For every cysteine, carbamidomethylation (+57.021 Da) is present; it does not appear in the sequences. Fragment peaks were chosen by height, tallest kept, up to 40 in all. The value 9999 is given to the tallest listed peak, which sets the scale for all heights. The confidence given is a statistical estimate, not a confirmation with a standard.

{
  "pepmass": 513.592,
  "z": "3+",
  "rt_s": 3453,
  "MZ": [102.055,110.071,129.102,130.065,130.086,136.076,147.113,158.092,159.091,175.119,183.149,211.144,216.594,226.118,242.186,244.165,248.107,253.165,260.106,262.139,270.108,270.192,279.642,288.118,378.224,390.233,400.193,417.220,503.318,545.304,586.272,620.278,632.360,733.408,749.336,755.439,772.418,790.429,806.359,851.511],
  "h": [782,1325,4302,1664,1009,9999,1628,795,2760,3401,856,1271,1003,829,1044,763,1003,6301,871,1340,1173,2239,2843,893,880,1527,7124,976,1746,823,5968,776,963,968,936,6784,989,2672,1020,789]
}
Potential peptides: {"RQDWYGTELKDK": 0.99}
Mods: none
Monoisotopic mass: 1537.7525 Da
Matched intensity: 57%
Residues whose order the peaks leave open: R1-D3
What each peak is:
m/z 102.06: E immonium
m/z 129.10: y1-H2O
m/z 130.09: y1-NH3
m/z 136.08: Y immonium
m/z 147.11: y1
m/z 159.09: W immonium
m/z 242.19: int(LK)
m/z 262.14: y2
m/z 270.11: int(GTE-H2O)
m/z 288.12: int(GTE)
m/z 390.23: y3
m/z 400.19: b3
m/z 503.32: y4
m/z 586.27: b4
m/z 632.36: y5
m/z 733.41: y6
m/z 749.34: b5
m/z 772.42: y7-H2O
m/z 790.43: y7
m/z 806.36: b6

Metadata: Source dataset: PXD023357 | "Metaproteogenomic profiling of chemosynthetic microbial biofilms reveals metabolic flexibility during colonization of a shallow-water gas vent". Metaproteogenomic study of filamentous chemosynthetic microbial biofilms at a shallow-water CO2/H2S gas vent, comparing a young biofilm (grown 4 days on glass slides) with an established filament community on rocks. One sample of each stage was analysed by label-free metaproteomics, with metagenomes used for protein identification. The sample: organism: microbial mat metagenome (Epsilon- and Gammaproteobacteria); material: filamentous microbial biofilm; setting: shallow-water marine gas vent, about 3 m depth; extract: total protein, Laemmli buffer and urea, in-gel trypsin digest; method: label-free nanoLC-MS/MS, C18, Q Exactive HF, data-dependent acquisition. Proteolysis was carried out with trypsin.